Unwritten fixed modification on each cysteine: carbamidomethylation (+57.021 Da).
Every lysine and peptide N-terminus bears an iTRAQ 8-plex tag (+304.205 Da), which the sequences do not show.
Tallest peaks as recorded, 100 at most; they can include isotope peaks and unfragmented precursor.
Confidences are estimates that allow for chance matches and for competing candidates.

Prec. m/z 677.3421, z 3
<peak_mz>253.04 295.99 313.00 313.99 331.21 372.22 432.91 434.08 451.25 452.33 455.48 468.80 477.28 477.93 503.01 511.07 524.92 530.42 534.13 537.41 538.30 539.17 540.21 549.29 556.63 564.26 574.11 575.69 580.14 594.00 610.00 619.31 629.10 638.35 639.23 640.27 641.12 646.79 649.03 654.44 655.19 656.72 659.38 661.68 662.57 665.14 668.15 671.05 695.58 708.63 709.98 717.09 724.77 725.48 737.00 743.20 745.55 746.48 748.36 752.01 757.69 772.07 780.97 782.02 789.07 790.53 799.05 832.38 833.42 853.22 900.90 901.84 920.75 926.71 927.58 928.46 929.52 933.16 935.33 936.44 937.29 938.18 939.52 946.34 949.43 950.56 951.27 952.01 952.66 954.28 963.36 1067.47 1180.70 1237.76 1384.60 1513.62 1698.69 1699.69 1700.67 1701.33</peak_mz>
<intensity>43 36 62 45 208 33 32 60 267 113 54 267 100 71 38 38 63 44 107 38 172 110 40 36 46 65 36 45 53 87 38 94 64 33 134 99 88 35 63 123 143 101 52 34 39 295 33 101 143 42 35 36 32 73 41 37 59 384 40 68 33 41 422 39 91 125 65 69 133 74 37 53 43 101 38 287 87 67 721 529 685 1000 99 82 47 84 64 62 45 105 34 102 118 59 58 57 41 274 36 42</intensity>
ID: ECMQTLLGFEADRR (99%)
Molecular formula: C78[13C]7H140N25[15N]O27S2; Theoretical neutral mass: 2029.0028 Da; Bond coverage: 11 of 13; Precursor neutral mass: 2029.004 Da
Ions assigned: y2 331.21 | y8 963.36 | y13 2+ 799.05 | b1 434.08 | b3 725.48 | b4 853.22 | b5 954.28 | b6 1067.47 | b7 1180.70 | b8 1237.76 | b8 2+ 619.31 | b9 1384.60 | b10 1513.62 | b12 1699.69 | b13 2+ 928.46 | y7-NH3 833.42 | y8-NH3 946.34 | b5-NH3 937.29 | b12 isotope 1700.67

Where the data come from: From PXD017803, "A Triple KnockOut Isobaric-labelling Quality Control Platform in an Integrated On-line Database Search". Source organism: Saccharomyces cerevisiae. The study presents a quality control platform for isobaric-tag (TMTpro) quantification built on a Triple Knock-Out yeast digest standard, in which knockout channels reveal ratio compression from ion interference. Labelled standard digests are acquired with different acquisition methods to compare interference and instrument performance. Proteins were cut into peptides with trypsin. Fragmentation: CID. Expect fragment mass errors of up to 0.5 m/z.